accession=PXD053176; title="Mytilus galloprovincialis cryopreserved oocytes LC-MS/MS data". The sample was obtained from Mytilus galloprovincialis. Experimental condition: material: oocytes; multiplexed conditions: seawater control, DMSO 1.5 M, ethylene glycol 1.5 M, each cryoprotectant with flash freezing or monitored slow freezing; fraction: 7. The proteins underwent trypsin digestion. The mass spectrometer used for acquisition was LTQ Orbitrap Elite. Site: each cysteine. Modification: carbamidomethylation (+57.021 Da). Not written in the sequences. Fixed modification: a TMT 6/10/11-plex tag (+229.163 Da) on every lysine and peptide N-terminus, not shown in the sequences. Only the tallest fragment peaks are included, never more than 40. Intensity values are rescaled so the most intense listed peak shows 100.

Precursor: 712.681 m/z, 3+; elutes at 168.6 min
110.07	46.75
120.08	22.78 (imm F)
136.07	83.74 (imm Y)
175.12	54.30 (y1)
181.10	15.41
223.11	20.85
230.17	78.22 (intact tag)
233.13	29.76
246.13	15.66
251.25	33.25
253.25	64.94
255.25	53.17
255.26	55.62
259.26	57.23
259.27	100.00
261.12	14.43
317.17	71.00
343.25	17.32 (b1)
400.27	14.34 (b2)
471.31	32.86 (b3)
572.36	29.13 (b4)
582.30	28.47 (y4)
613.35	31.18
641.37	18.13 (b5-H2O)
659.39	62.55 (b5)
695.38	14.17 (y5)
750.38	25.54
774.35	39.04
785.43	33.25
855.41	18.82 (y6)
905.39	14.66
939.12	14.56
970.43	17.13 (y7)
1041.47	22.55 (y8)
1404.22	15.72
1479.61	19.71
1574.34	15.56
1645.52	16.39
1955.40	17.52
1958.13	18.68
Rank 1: LGATSWSYADCLPYFR
ID confidence: 99%
PTMs: only the fixed ones
Elemental formula: C96[13C]4H143N22[15N]O27S
Cleavages seen: 11 of 15
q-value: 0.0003
From protein: Choline dehydrogenase (MGAL_10B004822, A0A8B6FLW8)
Observed mass: 2135.021 Da